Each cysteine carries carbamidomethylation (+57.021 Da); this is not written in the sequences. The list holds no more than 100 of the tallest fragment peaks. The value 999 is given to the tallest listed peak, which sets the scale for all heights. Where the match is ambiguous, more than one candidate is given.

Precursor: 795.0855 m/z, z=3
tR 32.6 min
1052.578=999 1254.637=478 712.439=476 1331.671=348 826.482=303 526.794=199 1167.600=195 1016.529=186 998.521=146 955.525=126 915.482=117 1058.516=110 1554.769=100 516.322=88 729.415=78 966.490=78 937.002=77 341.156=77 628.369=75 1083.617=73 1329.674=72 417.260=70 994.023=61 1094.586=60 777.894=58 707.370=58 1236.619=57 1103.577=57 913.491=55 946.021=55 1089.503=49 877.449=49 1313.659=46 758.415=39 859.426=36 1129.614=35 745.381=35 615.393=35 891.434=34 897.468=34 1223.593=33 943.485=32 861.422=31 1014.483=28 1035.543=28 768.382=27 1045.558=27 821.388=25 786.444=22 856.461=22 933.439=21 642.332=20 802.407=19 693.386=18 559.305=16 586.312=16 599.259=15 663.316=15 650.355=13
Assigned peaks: 516.322 (y4) | 712.439 (y6) | 826.482 (y7) | 955.525 (y8) | 1052.578 (y9) | 526.794 (y9^2+) | 1167.600 (y10) | 1254.637 (y11) | 628.369 (b6) | 729.415 (b7) | 786.444 (b8) | 915.482 (b9) | 1016.529 (b10) | 1129.614 (b11) | 1331.671 (b13) | 1035.543 (y9-NH3) | 1236.619 (y11-H2O) | 897.468 (b9-H2O) | 998.521 (b10-H2O) | 1313.659 (b13-H2O)
Suggested sequence: GLKDTITGETLSDPENPVVLER
P(correct): 0.99
Modifications: none; Elemental formula: C102H171N27O38; Mass error: +2.9 ppm; Share of listed intensity explained: 70%; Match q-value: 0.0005

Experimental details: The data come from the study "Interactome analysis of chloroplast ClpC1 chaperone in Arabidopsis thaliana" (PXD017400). This sample is of Arabidopsis thaliana origin. Peptides were produced with trypsin as the protease. The data come from Q Exactive.